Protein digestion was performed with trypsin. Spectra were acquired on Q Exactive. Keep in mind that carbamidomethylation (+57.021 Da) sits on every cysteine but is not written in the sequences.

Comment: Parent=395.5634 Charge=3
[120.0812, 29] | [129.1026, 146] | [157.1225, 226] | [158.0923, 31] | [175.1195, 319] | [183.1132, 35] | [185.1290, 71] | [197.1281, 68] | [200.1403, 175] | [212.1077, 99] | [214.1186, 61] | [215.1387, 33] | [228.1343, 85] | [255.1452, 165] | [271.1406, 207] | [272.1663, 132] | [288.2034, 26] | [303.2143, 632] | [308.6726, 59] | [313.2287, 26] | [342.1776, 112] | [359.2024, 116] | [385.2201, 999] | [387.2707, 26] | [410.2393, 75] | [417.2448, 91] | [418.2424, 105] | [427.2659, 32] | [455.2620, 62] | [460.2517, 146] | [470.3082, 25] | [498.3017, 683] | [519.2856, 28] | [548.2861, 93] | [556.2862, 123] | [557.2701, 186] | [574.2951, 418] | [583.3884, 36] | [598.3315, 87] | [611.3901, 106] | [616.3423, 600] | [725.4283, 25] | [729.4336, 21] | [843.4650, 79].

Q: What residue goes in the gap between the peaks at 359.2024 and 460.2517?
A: Spacing 101.0493 -> threonine (T), residue mass 101.0477.

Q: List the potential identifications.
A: {"RLDIINTSPR": "99%"}

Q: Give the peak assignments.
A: y1-NH3 at 158.0923, y1 at 175.1195, int. IN-CO at 200.1403, int. IN at 228.1343, y2-NH3 at 255.1452, y2 at 272.1663, y3-NH3 at 342.1776, y3 at 359.2024, b3 at 385.2201, y4 at 460.2517, a4 at 470.3082, b4 at 498.3017, y5-H2O at 556.2862, y5-NH3 at 557.2701, y5 at 574.2951, b5 at 611.3901, b6 at 725.4283

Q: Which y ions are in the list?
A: y1, y2, y3, y4 and y5.

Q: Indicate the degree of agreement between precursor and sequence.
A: +0.9 ppm, based on a calculated m/z of 395.5630.

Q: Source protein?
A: Cyclic beta 1-2 glucan synthetase (BruAb1_0108, Q57FR0), residues 1672 to 1681.

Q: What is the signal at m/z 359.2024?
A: It is y3 at m/z 359.2024: the last 3 residues (SPR), charge 1+.